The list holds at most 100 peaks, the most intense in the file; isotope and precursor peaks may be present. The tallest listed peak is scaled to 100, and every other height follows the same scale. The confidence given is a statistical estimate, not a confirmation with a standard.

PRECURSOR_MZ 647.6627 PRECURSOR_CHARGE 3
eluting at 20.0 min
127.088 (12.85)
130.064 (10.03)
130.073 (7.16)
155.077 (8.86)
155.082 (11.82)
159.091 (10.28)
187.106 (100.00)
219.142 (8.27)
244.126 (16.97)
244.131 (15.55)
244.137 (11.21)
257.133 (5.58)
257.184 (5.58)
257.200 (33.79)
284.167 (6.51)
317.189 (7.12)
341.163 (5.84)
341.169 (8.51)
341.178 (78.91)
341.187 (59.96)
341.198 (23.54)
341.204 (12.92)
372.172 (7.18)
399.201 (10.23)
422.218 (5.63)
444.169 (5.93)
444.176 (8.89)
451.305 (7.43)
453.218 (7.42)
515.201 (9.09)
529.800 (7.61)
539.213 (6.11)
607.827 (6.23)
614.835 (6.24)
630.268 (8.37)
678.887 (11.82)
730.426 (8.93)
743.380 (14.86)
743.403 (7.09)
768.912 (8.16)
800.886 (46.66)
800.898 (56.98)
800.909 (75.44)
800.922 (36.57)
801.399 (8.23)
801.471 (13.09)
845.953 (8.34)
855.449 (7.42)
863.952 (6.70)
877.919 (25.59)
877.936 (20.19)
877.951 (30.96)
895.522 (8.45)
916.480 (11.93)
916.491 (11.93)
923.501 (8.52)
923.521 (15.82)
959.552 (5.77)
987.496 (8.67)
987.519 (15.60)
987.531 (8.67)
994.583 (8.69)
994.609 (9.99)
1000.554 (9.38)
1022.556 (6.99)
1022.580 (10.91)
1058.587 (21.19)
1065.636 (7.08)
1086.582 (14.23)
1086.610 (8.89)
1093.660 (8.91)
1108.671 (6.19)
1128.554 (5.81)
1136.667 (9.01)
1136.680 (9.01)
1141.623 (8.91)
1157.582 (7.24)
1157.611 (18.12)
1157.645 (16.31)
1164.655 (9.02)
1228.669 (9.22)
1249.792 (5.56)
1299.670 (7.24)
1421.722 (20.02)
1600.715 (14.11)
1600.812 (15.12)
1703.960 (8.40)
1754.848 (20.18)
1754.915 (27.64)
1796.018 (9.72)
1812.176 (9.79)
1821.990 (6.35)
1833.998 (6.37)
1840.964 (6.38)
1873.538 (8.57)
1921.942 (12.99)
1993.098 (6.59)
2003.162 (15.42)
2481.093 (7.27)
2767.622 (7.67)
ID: ARM[Oxidation]KLNWAVAAGAEDPGPA [0.95]
PTMs: oxidation on M3
Formula: C84H133N25O26S
Explained intensity: 32%
Bond coverage: 9 of 18
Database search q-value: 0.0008
Protein match: Adhesion G protein-coupled receptor E5 (ADGRE5, P48960)
Position in protein: 379-397
Organism: Homo sapiens
Precursor neutral mass: 1939.966 Da
Peaks accounted for: immonium W = 159.091, y2 = 187.106, y3 = 244.131, y4 = 341.178, b11^2 = 614.835, b14^2 = 743.380, b15^2 = 800.898, b15^2 iso1 = 801.399, b17^2 = 877.936, b7 = 916.480, b8-CH4SO = 923.521, b8 = 987.519, a9 = 1058.587, b9 = 1086.582, b10 = 1157.611, b11-CH4SO = 1164.655, b11 = 1228.669, b15 = 1600.812, b17 = 1754.848

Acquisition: Taxon: Homo sapiens. Sample conditions: run type: fraction series; strain: IHW09043; material: HLA-homozygous B lymphoblastoid cells; medium: RPMI with 15% fetal bovine serum and sodium pyruvate; extract: HLA-DQ-bound peptides (SPVL3 antibody affinity eluate); fraction: RP-HPLC fraction 22. The peptides under study were measured in the absence of a protease digestion step. Note that the instrument was TripleTOF 5600.